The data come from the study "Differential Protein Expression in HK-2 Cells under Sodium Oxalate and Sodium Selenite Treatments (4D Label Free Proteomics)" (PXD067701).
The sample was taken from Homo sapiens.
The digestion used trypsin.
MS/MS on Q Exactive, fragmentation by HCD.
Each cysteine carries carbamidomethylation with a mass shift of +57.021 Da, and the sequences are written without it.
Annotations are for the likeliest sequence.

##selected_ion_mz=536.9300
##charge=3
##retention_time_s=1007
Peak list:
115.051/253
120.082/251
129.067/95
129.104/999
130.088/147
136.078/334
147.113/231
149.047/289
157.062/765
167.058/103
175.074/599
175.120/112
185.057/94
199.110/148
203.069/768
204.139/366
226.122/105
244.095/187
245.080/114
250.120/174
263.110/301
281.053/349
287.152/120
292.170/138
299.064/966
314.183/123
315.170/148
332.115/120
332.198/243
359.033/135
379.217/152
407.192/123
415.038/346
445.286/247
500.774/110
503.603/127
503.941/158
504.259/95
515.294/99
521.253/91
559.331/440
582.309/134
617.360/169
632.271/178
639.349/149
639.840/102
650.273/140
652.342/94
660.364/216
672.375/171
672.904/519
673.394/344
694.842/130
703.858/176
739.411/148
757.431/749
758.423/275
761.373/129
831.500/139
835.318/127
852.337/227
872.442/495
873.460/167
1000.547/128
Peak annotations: 129.104 -> y1-H2O, 130.088 -> y1-NH3, 136.078 -> imm Y, 147.113 -> y1, 175.074 -> a2, 185.057 -> b2-H2O, 203.069 -> b2, 204.139 -> y2, 314.183 -> y3-H2O, 315.170 -> y3-NH3, 332.115 -> b3, 332.198 -> y3, 379.217 -> y7++, 445.286 -> y4, 500.774 -> y9++, 559.331 -> y5, 582.309 -> y10++, 660.364 -> y6, 694.842 -> y12-H2O++, 703.858 -> y12++, 739.411 -> y7-H2O, 757.431 -> y7, 761.373 -> y13++, 835.318 -> b7-NH3, 852.337 -> b7, 872.442 -> y8, 1000.547 -> y9
Proposed sequence: SDENYKDPTNLQGK
Estimated confidence: 99%
Modifications: none | Molecular formula: C67H105N19O27 | Monoisotopic mass: 1607.7427 Da | Error: +15.8 ppm | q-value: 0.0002 | From protein: Spectrin alpha chain, non-erythrocytic 1 (SPTAN1, Q13813) | Protein positions: 68-81 | Organism: Homo sapiens